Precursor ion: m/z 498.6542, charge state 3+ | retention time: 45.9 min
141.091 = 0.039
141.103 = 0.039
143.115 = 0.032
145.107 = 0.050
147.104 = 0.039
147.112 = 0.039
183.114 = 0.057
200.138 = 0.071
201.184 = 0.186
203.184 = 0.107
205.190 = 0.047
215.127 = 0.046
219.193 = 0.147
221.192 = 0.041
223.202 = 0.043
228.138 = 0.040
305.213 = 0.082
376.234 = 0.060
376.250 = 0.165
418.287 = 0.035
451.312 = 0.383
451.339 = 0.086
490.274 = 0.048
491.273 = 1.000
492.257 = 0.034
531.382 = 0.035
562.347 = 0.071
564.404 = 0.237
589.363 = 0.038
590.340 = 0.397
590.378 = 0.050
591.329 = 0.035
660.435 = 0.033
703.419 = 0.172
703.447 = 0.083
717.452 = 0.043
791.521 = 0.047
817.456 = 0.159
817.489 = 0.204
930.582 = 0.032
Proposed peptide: [+304.2054]-ADVLNLLK[+304.2054]
Probability: 0.99
Modifications: an iTRAQ 8-plex tag on the N-terminus and an iTRAQ 8-plex tag on K8; Molecular formula: C54[13C]14H120N16[15N]2O18; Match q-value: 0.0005; Protein: DNA primase DnaG (dnaG, A0A097QTT1); Residues: 207-214; Protein's organism: Thermococcus eurythermalis
Peak annotations:
451.312  y1
564.404  y2
791.521  y4
376.250  b1
491.273  b2
590.340  b3
703.419  b4
817.456  b5
660.435  y3-NH3
562.347  a3
305.213  tag ion

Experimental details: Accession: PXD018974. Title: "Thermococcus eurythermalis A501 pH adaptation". The biological source of the sample is Thermococcus eurythermalis. The proteome of the piezophilic hyperthermophilic archaeon Thermococcus eurythermalis A501 was profiled to study cross-stress adaptation. This dataset covers pH adaptation: cells grown at low pH (pH 4) or high pH (pH 9), compared with optimal conditions (85°C, pH 7, 2.3% NaCl), with four replicate cultures per condition quantified by 8-plex iTRAQ. Conditions of this sample: strain: A501; material: cells; medium: Thermococcales rich medium; time: mid-exponential phase; mixed conditions: pH 4, pH 7 (control), pH 9; genome: CP008887-CP008888. The protein sample was treated with trypsin for digestion. Spectrometer: TripleTOF 5600.